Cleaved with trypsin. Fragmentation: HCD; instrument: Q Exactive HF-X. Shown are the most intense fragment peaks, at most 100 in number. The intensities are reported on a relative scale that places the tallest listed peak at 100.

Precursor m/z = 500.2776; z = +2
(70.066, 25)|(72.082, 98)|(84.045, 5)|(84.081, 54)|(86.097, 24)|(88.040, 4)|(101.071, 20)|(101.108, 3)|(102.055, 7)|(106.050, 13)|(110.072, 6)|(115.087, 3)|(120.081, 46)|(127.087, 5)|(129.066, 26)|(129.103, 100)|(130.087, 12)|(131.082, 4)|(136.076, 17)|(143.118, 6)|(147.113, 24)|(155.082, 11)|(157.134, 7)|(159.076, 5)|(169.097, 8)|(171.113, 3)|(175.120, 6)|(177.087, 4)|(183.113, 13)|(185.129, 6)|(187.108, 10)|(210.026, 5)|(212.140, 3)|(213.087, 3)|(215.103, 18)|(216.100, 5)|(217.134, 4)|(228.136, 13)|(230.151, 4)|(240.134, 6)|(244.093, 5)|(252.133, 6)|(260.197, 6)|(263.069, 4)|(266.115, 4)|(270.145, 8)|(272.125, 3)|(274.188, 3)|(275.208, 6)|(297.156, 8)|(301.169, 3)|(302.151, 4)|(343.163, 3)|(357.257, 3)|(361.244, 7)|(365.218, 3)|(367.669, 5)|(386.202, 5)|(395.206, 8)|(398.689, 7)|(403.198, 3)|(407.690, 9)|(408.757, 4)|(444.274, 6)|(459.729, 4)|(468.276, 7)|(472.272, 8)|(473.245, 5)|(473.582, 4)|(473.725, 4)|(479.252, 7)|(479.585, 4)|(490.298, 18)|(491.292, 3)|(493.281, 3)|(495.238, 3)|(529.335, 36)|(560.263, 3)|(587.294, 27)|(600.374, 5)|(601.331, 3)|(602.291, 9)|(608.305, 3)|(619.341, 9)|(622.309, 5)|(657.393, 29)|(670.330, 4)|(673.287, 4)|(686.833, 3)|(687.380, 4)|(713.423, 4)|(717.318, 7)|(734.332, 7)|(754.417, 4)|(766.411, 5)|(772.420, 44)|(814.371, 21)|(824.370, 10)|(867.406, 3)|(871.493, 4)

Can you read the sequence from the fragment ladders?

The precursor sits at m/z 500.2776 with charge 2+, so the neutral mass is 998.541 Da.

y ions read from the C-terminal end; the starting point is water plus a proton (19.018):
y1 147.113: +128.095 = K
y2 260.197: +113.084 = L/I
y3 361.244: +101.047 = T
y5 529.335: +168.091 = possibly A + P
y6 600.374: +71.039 = A
y7 657.393: +57.019 = G
y8 772.420: +115.027 = D
y9 871.493: +99.073 = V
From the last y ion up to MH+: 128.05 = possibly Q, or A + G

The b-ion series, read from the N-terminus, with a start of 1.007 (one proton):
b? 129.066: +128.059 = possibly Q, or A + G
b? 228.136: +99.070 = V
b? 343.163: +115.027 = D

That gives {128.059}VDGA{168.091}TLK; these steps do not settle the rest. Leu and Ile weigh the same, so both are written L.

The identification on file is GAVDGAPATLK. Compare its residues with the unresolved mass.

- GA: calculated 128.059, observed 128.059
- PA: calculated 168.090, observed 168.091
The whole peptide comes to 998.540 Da, against 998.541 measured.

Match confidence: 0.99
Ions assigned: 70.066 = Imm-P; 72.082 = Imm-V; 84.081 = Imm-K-NH3; 86.097 = Imm-L/I; 88.040 = Imm-D; 101.071 = a2; 101.108 = Imm-K; 129.066 = b2; 129.103 = y1-H2O; 130.087 = y1-NH3; 147.113 = y1; 228.136 = b3; 240.134 = int APA; 244.093 = int DGA; 252.133 = int PAT-H2O; 260.197 = y2; 270.145 = int PAT; 272.125 = int VDG; 297.156 = int GAPA; 343.163 = b4; 361.244 = y3; 529.335 = y5; 600.374 = y6; 657.393 = y7; 754.417 = y8-H2O; 772.420 = y8; 871.493 = y9
Probable second peptide in the scan: RAPFDM[Oxidation]FEGGTKK/3 at m/z 500.58, with 275.208 = y2; 490.298 = y5; 587.294 = b5; 619.341 = y6; 734.332 = b6; 766.411 = y7